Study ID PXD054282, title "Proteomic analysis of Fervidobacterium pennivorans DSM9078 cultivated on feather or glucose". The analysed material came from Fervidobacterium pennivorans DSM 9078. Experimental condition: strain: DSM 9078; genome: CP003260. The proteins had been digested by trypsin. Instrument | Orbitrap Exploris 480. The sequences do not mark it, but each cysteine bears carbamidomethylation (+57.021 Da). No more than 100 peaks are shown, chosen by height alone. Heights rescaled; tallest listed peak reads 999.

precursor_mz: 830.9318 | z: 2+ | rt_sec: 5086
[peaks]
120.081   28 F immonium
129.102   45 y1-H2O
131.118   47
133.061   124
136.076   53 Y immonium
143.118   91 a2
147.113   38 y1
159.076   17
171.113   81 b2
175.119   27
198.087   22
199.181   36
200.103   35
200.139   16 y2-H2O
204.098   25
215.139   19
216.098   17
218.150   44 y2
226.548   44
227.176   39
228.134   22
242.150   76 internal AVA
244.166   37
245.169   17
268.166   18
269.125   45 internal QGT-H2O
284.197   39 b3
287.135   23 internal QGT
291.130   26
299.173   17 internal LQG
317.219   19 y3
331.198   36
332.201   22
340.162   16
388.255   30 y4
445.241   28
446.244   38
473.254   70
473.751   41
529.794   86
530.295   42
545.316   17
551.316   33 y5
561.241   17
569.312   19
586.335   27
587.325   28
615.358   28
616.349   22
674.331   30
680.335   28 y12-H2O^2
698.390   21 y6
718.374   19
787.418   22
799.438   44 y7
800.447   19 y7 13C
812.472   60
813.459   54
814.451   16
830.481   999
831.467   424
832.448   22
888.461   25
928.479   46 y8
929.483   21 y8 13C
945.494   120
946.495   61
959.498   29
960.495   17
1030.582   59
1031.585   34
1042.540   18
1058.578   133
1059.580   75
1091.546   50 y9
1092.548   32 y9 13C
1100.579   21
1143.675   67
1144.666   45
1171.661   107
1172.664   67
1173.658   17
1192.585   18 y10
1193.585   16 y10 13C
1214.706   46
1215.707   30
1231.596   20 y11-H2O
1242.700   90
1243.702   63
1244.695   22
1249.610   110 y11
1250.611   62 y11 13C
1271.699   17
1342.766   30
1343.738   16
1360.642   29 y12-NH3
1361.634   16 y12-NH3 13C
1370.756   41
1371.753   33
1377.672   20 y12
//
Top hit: GILQGTYETFYAVAK [99%]
PTMs: none | Molecular formula: C78H117N17O23 | Calculated mass: 1659.8508 Da | Intensity explained: 23% | Cleavages seen: 13 of 14 | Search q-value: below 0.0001 | From protein: Urocanate hydratase (hutU, H9UEG2) | Protein's organism: Fervidobacterium pennivorans | Precursor neutral mass: 1659.849 Da | Specificity: one end was not made by the enzyme